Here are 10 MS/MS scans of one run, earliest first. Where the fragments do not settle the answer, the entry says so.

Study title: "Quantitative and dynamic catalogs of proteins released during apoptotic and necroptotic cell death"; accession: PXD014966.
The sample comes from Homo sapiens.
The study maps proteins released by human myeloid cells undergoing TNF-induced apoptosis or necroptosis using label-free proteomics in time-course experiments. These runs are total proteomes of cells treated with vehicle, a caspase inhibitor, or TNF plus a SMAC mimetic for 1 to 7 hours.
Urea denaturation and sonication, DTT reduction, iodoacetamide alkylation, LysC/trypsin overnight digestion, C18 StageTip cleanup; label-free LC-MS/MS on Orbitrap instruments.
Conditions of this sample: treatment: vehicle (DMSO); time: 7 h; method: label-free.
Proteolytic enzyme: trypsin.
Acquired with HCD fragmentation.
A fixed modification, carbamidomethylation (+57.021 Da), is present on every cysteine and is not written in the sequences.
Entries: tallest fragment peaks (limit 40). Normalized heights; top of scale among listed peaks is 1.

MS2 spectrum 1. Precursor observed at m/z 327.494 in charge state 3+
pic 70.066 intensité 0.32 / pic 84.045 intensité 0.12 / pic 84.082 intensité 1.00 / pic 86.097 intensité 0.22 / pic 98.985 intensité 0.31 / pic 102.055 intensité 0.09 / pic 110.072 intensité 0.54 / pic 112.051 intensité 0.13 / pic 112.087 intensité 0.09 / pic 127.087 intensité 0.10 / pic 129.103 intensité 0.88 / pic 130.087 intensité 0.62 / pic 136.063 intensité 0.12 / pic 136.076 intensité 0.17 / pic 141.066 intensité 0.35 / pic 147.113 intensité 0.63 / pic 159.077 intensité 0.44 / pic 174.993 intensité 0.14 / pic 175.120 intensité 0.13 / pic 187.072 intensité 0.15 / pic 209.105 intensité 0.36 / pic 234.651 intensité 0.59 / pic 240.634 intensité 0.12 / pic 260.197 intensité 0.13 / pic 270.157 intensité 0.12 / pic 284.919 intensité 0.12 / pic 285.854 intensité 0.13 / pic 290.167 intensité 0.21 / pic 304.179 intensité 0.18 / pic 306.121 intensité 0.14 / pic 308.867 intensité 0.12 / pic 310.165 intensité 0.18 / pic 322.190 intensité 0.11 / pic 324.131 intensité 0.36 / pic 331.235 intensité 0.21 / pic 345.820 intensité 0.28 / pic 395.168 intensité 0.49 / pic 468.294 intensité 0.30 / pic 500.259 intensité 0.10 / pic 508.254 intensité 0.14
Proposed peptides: no confident match

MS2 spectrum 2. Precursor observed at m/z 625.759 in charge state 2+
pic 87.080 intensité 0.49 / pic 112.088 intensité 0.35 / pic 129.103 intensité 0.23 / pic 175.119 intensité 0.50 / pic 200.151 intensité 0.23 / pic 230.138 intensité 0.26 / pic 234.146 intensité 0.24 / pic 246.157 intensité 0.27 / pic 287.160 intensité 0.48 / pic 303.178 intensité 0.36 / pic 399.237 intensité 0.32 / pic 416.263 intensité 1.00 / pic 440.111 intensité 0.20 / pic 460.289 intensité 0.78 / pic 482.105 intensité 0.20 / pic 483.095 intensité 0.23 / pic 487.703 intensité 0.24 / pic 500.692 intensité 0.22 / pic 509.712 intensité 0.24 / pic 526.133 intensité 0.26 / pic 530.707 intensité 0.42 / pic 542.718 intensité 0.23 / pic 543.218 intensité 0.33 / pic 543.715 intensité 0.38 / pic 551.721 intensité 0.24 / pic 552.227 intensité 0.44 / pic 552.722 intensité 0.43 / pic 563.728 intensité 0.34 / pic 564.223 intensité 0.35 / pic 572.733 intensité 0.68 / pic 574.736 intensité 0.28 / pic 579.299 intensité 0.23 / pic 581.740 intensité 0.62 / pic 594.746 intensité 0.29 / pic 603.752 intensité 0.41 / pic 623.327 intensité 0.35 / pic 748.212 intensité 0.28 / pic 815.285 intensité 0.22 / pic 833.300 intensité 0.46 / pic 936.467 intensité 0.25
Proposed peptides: unidentified

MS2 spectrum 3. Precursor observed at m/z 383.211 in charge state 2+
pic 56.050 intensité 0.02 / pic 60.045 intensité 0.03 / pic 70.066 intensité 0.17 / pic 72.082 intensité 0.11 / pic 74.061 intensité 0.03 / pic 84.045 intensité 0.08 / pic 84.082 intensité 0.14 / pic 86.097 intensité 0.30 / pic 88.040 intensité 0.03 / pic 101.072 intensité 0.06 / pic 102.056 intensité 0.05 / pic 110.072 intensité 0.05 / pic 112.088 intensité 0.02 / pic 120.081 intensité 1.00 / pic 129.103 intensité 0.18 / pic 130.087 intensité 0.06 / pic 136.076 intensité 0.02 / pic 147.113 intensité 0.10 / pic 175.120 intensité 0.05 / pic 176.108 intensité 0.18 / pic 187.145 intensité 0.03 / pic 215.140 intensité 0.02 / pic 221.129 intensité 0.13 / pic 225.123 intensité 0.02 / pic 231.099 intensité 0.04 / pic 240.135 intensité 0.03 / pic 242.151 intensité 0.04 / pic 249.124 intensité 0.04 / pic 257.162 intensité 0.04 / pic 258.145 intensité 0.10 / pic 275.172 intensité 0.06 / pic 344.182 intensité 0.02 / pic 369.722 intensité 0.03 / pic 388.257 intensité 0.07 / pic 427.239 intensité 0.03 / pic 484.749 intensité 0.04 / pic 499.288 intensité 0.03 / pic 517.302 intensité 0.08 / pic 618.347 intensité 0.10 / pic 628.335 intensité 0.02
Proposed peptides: none found

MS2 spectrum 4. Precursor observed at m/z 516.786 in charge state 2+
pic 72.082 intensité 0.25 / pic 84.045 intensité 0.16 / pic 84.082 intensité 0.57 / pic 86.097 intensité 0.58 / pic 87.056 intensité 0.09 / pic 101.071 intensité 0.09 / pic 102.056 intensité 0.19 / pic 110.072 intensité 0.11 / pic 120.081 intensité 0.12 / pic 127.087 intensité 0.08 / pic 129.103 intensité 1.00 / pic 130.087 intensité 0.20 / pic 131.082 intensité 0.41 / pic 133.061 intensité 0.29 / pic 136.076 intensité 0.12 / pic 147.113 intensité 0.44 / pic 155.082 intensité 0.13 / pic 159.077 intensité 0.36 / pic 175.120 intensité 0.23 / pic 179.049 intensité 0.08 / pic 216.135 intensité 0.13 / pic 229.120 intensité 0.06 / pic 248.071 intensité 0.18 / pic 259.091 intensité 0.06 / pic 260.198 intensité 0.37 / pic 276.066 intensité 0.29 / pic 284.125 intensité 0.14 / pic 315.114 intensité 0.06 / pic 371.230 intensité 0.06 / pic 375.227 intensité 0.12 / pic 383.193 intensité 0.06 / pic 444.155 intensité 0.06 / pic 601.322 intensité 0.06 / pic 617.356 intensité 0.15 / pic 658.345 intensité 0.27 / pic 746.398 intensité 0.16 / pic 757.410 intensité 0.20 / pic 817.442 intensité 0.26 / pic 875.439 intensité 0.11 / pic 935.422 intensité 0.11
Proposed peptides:
  SKAEELLSR, probability 75%
Labelled peaks:
imm(E-18) 84.045
imm(K-17) 84.082
imm(L/I) 86.097
imm(E) 102.056
y1 175.120
b2 216.135
y5 617.356
b6 658.345
y6 746.398
y7 817.442

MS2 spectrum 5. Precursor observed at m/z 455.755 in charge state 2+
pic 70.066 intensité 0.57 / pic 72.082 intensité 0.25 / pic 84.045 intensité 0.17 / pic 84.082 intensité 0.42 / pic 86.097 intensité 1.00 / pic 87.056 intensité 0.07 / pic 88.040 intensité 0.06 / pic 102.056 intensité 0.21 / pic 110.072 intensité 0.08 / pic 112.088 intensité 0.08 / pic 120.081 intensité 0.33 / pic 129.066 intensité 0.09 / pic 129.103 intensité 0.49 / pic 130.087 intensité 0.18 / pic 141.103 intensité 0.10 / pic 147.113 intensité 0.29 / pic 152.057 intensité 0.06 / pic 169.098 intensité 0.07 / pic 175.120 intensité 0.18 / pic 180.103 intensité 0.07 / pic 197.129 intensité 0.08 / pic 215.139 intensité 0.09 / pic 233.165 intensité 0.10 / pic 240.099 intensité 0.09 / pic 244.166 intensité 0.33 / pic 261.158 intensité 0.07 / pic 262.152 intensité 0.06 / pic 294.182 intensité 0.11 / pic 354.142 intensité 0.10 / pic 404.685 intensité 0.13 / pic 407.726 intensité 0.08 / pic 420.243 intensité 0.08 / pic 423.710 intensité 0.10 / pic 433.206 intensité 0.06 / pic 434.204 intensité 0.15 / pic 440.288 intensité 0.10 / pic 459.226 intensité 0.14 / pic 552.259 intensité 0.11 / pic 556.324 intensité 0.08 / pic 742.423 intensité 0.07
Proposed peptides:
  APSVANPVR, probability 40%
Labelled peaks:
imm(P) 70.066
imm(V) 72.082
imm(N) 87.056
imm(R-17) 112.088
a2 141.103
b2 169.098
y1 175.120
y8^2+ 420.243
y5 556.324
y7 742.423

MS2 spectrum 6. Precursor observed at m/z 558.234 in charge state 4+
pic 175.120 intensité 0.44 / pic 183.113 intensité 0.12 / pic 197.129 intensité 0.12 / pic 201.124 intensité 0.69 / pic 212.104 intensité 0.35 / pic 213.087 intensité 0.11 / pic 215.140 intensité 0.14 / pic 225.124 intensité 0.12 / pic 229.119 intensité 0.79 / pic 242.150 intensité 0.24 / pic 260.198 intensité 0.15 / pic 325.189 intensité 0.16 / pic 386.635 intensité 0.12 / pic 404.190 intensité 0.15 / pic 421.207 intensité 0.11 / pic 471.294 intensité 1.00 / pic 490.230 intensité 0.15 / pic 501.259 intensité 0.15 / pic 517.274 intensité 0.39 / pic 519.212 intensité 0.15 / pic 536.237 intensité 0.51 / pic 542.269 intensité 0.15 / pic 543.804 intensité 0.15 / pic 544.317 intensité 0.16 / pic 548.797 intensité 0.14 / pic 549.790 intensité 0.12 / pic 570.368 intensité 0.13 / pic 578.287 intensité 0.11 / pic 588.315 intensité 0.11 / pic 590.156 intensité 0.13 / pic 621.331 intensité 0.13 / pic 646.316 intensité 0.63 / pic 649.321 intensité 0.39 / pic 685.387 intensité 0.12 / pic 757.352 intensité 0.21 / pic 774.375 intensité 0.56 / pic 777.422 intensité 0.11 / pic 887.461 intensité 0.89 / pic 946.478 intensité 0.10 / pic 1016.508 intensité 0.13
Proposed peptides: unassigned

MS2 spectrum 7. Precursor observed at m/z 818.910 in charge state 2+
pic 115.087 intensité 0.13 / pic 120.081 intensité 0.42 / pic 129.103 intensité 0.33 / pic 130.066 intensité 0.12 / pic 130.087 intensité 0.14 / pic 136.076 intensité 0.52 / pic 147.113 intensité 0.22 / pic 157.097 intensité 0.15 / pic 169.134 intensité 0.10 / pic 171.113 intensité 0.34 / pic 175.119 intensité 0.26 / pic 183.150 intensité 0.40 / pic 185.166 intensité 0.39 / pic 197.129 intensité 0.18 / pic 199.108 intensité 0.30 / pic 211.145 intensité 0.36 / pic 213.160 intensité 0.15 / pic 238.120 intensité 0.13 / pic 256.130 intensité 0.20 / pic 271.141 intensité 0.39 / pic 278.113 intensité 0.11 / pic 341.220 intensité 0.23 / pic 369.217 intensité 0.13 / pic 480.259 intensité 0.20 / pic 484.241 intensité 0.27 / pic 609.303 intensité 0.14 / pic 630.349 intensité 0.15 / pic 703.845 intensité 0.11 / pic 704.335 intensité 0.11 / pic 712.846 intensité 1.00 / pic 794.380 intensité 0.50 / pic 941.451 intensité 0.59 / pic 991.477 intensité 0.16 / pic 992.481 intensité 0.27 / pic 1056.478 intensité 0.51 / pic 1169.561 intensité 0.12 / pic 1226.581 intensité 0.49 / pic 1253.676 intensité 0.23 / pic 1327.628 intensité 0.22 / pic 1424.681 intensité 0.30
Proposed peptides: unassigned

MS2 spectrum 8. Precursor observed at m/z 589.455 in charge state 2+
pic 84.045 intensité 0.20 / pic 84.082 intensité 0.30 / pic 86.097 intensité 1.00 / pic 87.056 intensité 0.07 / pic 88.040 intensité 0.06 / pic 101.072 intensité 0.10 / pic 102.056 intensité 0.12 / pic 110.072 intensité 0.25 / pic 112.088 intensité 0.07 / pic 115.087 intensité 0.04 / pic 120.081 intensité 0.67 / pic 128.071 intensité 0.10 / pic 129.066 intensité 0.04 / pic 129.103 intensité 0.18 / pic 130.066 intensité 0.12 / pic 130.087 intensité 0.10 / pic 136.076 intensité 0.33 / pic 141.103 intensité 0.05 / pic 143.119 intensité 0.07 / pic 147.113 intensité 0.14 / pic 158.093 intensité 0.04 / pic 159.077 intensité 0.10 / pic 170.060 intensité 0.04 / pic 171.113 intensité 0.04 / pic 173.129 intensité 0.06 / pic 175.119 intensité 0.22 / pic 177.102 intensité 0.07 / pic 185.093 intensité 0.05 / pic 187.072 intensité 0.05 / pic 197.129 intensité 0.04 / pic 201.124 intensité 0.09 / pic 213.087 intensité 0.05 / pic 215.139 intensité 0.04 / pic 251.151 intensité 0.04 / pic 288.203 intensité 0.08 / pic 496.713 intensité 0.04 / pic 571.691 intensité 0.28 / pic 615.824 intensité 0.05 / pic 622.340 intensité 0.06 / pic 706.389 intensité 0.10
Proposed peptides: no reliable match

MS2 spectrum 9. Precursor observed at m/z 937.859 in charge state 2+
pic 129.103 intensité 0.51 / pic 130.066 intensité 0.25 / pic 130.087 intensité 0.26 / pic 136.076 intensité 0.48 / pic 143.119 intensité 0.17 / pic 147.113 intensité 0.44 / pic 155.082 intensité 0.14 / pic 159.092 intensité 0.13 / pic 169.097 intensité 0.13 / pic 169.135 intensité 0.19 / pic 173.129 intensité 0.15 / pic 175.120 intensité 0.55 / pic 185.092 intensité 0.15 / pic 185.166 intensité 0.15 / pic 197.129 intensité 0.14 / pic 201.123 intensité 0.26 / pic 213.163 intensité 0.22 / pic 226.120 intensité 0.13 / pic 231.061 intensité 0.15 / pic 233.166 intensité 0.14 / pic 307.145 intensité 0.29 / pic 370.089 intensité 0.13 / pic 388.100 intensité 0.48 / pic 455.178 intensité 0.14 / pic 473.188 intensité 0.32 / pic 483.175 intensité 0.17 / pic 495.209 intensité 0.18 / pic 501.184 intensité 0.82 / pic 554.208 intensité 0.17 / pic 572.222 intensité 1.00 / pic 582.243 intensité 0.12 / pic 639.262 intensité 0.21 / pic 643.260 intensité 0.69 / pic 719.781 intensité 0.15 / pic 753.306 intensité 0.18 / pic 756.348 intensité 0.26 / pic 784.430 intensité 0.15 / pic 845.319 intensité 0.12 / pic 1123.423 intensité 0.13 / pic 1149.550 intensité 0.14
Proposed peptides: no peptide assigned

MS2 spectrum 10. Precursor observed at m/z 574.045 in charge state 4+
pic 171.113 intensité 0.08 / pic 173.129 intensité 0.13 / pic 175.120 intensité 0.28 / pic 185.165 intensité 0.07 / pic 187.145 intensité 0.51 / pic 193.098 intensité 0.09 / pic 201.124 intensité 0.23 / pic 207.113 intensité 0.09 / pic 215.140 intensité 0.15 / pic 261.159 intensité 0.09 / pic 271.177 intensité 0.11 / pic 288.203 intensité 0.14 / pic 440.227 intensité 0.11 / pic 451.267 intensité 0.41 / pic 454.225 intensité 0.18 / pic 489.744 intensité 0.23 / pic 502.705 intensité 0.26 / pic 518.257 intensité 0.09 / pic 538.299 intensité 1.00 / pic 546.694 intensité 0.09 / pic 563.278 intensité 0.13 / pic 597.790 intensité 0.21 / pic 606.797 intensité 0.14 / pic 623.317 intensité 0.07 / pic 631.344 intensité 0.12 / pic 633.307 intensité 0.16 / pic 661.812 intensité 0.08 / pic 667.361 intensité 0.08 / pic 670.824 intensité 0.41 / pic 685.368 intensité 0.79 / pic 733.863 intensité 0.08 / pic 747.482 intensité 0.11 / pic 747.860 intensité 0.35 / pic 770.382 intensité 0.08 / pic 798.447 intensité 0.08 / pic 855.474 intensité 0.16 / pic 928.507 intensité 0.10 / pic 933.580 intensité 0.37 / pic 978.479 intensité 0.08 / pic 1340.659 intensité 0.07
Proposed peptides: no confident match